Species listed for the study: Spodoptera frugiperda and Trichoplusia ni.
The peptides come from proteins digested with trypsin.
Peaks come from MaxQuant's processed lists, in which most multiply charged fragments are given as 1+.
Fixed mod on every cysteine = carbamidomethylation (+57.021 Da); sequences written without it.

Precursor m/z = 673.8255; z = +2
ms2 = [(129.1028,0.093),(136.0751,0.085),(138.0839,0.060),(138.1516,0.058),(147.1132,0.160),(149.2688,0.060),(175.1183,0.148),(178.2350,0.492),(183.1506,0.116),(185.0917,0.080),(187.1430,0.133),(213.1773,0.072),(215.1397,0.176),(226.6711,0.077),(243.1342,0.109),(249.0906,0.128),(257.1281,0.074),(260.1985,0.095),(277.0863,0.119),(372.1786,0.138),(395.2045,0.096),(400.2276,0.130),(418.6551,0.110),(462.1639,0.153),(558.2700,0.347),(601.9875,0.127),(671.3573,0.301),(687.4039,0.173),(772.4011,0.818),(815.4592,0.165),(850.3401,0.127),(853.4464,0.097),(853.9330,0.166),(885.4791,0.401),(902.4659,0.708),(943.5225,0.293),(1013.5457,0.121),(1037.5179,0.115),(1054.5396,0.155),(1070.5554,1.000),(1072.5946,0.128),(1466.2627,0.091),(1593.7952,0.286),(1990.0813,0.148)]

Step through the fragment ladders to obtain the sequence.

The precursor's neutral mass is 1345.636 Da, given m/z 673.8255 and charge 2+.

Take water plus a proton (19.018) as the start and read the y series from the C-terminus:
y1 175.1183: +156.1005 = R
y3 395.2045: +220.0862 = a gap (could be G + Y, in either order)
y4 558.2700: +163.0655 = Y
y5 671.3573: +113.0873 = L/I
y6 772.4011: +101.0438 = T
y7 885.4791: +113.0780 = L/I
y8 1013.5457: +128.0666 = Q
y9 1070.5554: +57.0097 = G
Interval from the last y ion to the full peptide (MH+): 276.09 = a gap (could be E + M(+15.99), in either order)

We read the b series from the N-terminus, starting from a proton (1.007):
b2 277.0863: +276.0790 = a gap (could be E + M(+15.99), in either order)
b4 462.1639: +185.0776 = a gap (could be A + N, or G + Q, in either order)

What the steps support is [276.0790]GQLTLY[220.0862]R; they leave the rest open. Read L as L or I.

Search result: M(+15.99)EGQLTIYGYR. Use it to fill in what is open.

276.0790: M(+15.99)E, 276.078 by calculation
220.0862: GY, 220.085 by calculation
The peptide's calculated mass is 1345.634 Da.

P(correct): 0.99
Interpreted peaks:
ion	m/z
imm. Y	136.0751
y1	175.1183
LT-CO internal	187.1430
LT internal	215.1397
a2	249.0906
b2	277.0863
y3	395.2045
b4	462.1639
y4	558.2700
y5	671.3573
y6	772.4011
y7	885.4791
y8	1013.5457
y9	1070.5554